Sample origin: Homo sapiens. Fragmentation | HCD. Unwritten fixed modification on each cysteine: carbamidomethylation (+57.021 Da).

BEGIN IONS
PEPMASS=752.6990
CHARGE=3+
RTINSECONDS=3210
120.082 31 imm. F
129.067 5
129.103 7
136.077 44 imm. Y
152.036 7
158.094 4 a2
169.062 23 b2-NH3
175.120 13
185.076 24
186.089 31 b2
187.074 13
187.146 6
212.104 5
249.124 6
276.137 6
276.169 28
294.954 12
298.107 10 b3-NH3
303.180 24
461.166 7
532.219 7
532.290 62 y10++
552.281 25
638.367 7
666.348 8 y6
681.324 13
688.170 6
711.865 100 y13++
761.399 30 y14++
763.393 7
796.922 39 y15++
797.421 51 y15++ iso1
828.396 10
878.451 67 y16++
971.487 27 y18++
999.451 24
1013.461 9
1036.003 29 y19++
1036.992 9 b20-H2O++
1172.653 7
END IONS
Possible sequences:
- GQEGEYAVPFDAVARSLGKN[Deamidated]F, 90%
Monoisotopic mass: 2255.0859 Da
Mass error: -4.7 ppm
Organism: Homo sapiens
Measured neutral mass: 2255.075 Da
Residues whose order the peaks leave open: G1-Q2, G4-E5, P9-D11, A12-R15, S16-F21